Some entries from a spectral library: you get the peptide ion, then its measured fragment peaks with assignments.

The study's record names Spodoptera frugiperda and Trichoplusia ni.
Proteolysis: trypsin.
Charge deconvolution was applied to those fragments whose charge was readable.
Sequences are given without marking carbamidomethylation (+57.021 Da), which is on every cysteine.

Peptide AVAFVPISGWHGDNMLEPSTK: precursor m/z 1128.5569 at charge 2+
121.621:2%
129.103:3% y1-H2O
143.118:6% a2
171.113:28% b2
189.269:3%
191.119:4%
197.127:4%
199.181:6%
211.658:3%
219.113:15%
219.149:3%
227.176:31%
242.151:75% b3
248.161:6% y2
257.162:4%
258.143:4%
275.172:4%
296.196:4%
298.177:3% int PIS
318.180:22% int VAF
326.244:13%
335.195:6% y3
341.219:4%
344.198:6% int FVP
346.179:4%
361.224:37% a4
383.725:3%
389.217:72% b4
428.183:3%
432.247:75% y4
443.266:5%
460.296:5% a5
475.231:3%
488.285:4% b5
496.155:3%
513.288:4%
543.280:4% y5-H2O
561.290:4% y5
572.379:7%
612.301:3%
646.162:3%
678.337:4% int PISGWH
681.512:4%
725.383:5%
780.353:6%
850.391:4%
876.417:4% y16-NH3²⁺
890.919:4%
919.458:5% y8
1000.552:81%
1091.499:31% y10
1095.465:11%
1115.581:29%
1193.576:4%
1208.550:23%
1228.563:32% y11
1329.676:18%
1337.596:83%
1339.590:12%
1436.668:5%
1443.489:4%
1471.669:7% y13
1502.791:5%
1558.699:17% y14
1751.774:10%
1768.829:69% y16
1768.846:81%
1769.823:100% y16 isotope
1824.885:6% b17
1825.856:5%
Confidence in the match: confident, 99%